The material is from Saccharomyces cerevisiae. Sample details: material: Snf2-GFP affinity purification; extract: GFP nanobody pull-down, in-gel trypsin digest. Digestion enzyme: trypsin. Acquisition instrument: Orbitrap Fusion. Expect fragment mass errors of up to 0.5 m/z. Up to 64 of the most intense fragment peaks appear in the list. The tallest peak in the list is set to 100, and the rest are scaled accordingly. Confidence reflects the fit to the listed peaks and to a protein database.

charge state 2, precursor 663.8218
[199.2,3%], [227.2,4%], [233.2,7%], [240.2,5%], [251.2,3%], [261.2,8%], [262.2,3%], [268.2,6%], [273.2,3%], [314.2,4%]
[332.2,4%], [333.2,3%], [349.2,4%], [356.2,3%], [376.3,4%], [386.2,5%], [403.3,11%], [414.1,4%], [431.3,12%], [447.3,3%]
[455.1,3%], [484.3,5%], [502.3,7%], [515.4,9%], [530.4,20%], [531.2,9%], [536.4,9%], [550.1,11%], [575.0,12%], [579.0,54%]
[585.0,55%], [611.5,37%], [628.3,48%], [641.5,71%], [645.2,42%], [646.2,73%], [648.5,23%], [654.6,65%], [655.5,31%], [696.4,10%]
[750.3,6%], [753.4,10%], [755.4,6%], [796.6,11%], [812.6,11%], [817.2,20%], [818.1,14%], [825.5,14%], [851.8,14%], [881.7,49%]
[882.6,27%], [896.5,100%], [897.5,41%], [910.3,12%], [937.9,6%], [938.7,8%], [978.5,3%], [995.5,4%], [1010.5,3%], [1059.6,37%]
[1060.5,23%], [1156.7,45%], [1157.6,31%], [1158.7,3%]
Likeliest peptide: (cam)-LPYPTYWSDK [60%]
Observed mass: 1325.629 Da
Ions assigned: 896.5 -> y7 | 654.6 -> p-H2O^2 | 579.0 -> y9^2 | 1156.7 -> y9 | 897.5 -> y7 13C | 1059.6 -> y8 | 1157.6 -> y9 13C | 1060.5 -> y8 13C | 530.4 -> y8^2 | 431.3 -> b3 | 403.3 -> a3 | 268.2 -> b2 | 240.2 -> a2 | 332.2 -> y3-NH3 | 349.2 -> y3 | 978.5 -> b7